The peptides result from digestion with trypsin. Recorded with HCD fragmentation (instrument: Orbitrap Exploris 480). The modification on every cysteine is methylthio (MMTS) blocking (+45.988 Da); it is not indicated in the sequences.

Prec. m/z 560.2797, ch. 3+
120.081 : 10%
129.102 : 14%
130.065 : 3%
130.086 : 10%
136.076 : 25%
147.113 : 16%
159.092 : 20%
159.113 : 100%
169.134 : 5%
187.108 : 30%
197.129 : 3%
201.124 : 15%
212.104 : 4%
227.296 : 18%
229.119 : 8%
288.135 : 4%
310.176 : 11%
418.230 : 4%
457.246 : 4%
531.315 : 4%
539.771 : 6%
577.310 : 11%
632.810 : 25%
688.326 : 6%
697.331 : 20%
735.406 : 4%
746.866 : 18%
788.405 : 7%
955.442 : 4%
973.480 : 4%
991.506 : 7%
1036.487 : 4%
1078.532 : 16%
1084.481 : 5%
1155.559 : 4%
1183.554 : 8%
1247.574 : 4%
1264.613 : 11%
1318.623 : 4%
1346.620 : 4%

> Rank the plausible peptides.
{"SVVEWSGSRSFFYK": 0.99}

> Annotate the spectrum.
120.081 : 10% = imm F
129.102 : 14% = y1-H2O
130.065 : 3% = ?
130.086 : 10% = y1-NH3
136.076 : 25% = imm Y
147.113 : 16% = y1
159.092 : 20% = imm W
159.113 : 100% = a2
169.134 : 5% = ?
187.108 : 30% = b2
197.129 : 3% = ?
201.124 : 15% = internal-VE-CO
212.104 : 4% = ?
227.296 : 18% = ?
229.119 : 8% = internal-VE
288.135 : 4% = ?
310.176 : 11% = y2
418.230 : 4% = ?
457.246 : 4% = y3
531.315 : 4% = ?
539.771 : 6% = y9++
577.310 : 11% = ?
632.810 : 25% = y10++
688.326 : 6% = b6
697.331 : 20% = y11++
735.406 : 4% = ?
746.866 : 18% = y12++
788.405 : 7% = ?
955.442 : 4% = ?
973.480 : 4% = ?
991.506 : 7% = y8
1036.487 : 4% = ?
1078.532 : 16% = y9
1084.481 : 5% = ?
1155.559 : 4% = ?
1183.554 : 8% = ?
1247.574 : 4% = ?
1264.613 : 11% = y10
1318.623 : 4% = ?
1346.620 : 4% = ?

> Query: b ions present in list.
b2 and b6.

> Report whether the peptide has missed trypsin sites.
Yes, 1: after R9.

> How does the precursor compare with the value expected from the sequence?
Error in ppm: +1.3 (calculated m/z 560.2790).

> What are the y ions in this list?
y1, y2, y3, y8, y9, y10, y11 and y12.